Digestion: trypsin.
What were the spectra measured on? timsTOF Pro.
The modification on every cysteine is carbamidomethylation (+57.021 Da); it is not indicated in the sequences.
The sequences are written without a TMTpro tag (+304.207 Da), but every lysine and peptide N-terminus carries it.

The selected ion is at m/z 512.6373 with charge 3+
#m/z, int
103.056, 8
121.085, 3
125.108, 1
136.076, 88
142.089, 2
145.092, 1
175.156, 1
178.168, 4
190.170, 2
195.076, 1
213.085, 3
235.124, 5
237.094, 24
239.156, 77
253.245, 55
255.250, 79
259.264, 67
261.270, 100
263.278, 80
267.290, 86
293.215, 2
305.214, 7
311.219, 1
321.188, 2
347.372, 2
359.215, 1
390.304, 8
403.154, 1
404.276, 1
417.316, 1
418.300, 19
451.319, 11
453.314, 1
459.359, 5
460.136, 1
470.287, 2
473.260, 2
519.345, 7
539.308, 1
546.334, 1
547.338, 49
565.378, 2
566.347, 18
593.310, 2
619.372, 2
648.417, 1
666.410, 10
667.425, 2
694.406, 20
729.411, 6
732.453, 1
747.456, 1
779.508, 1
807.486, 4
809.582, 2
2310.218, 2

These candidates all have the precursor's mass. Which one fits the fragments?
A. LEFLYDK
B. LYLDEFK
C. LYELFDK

A - LEFLYDK.

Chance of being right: 99%
Matched peaks: 136.08: imm Y, 305.21: intact tag, 390.30: a1, 418.30: b1, 451.32: y1, 519.35: a2, 547.34: b2, 566.35: y2, 666.41: a3, 694.41: b3, 729.41: y3, 807.49: b4